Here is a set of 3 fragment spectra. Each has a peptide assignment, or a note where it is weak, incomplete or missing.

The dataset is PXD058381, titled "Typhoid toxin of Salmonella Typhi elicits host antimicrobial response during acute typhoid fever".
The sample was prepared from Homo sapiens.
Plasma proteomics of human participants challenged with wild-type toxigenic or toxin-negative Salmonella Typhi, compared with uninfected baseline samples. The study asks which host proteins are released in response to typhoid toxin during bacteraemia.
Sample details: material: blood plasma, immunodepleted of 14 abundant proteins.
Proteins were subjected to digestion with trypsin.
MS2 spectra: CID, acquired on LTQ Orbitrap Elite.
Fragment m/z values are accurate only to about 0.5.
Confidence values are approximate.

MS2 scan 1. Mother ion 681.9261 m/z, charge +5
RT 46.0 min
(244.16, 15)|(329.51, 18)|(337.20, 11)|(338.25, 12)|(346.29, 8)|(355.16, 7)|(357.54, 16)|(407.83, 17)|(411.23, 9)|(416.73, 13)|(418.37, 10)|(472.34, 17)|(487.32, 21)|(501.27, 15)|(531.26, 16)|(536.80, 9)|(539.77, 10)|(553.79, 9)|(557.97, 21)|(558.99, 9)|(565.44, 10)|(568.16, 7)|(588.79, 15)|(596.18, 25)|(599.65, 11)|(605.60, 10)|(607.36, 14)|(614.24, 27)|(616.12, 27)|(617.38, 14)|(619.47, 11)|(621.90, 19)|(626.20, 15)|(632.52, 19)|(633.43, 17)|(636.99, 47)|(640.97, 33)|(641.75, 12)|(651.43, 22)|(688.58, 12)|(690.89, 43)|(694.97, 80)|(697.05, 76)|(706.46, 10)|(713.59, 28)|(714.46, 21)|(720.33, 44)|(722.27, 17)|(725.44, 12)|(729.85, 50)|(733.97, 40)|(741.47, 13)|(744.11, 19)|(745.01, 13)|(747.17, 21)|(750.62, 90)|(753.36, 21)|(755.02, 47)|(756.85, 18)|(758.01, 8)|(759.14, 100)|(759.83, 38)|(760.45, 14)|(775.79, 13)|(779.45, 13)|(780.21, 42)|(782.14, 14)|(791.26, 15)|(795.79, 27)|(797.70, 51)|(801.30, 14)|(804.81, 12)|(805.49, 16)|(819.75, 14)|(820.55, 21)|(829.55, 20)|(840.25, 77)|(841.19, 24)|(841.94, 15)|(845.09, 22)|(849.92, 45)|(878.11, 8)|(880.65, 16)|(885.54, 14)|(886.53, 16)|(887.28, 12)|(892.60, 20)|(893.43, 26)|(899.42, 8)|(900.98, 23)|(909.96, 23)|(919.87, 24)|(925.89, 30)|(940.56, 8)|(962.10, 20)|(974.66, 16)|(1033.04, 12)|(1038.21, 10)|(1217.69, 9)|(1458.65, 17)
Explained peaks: 487.32 y4; 713.59 y6; 357.54 y6^2; 697.05 y18^3; 759.14 y19^3; 531.26 b6; 632.52 b7; 355.16 b4-H2O
Best hit: ATTVTGTPC[Carbamidomethyl]QDWAAQEPHRHSIFTPETNPR (0.90)

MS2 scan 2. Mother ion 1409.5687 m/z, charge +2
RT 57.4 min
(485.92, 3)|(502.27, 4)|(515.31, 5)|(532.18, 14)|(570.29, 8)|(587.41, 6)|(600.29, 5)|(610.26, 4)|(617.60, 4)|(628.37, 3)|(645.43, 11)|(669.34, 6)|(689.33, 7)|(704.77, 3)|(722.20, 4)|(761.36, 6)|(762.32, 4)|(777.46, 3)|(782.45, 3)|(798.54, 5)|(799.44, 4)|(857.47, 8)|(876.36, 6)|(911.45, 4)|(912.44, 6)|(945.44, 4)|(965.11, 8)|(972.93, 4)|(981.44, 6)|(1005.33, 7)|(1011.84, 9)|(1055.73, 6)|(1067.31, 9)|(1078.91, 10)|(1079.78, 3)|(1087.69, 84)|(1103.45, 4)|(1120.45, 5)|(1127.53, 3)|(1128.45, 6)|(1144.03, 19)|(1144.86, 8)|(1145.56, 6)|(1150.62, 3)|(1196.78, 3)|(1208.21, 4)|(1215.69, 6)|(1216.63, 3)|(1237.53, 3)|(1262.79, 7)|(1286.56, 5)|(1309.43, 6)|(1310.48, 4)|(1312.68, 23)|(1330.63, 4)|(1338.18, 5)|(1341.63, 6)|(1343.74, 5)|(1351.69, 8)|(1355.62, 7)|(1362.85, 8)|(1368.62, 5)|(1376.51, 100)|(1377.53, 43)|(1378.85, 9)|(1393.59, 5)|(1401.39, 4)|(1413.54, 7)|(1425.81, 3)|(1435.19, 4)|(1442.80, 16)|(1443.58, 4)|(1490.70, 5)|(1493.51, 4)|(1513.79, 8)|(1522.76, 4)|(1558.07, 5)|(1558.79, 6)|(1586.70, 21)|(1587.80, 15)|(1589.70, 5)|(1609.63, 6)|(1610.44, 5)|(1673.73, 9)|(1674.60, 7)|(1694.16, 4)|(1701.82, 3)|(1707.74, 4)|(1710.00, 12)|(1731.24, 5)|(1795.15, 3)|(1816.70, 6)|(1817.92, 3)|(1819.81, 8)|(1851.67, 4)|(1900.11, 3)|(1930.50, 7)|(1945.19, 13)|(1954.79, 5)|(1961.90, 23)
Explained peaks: 761.36 y6; 876.36 y7; 1005.33 y8; 1376.51 y11; 1586.70 y13; 1673.73 y14; 1961.90 y16; 1087.69 y18^2; 1144.03 y19^2; 532.18 b5; 645.43 b6; 857.47 b8; 1145.56 b10; 1442.80 b13; 1816.70 y15-NH3; 515.31 b5-NH3; 628.37 b6-NH3; 1127.53 b10-H2O; 1128.45 b10-NH3; 1215.69 b11-NH3; 1312.68 b12-NH3; 1425.81 b13-NH3; 1522.76 b14-NH3; 762.32 y6 isotope; 1216.63 b11-NH3 isotope; 1377.53 y11 isotope; 1587.80 y13 isotope; 1674.60 y14 isotope
Best hit: SC[Carbamidomethyl]VNAIPDQC[Carbamidomethyl]SPLPC[Carbamidomethyl]NEDGYM[Oxidation]SC[Carbamidomethyl]K (0.90)

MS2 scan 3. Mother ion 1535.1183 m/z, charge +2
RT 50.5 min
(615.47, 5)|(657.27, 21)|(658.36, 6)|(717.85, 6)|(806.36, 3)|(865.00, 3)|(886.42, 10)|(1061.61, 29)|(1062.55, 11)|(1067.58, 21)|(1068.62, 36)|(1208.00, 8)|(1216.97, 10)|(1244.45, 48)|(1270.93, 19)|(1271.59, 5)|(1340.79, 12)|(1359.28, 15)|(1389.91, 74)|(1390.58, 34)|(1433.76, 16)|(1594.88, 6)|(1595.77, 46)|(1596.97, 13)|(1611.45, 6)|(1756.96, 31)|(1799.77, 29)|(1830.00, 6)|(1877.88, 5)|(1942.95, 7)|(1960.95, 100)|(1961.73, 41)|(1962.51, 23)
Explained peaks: no assignments
Best hit: not identified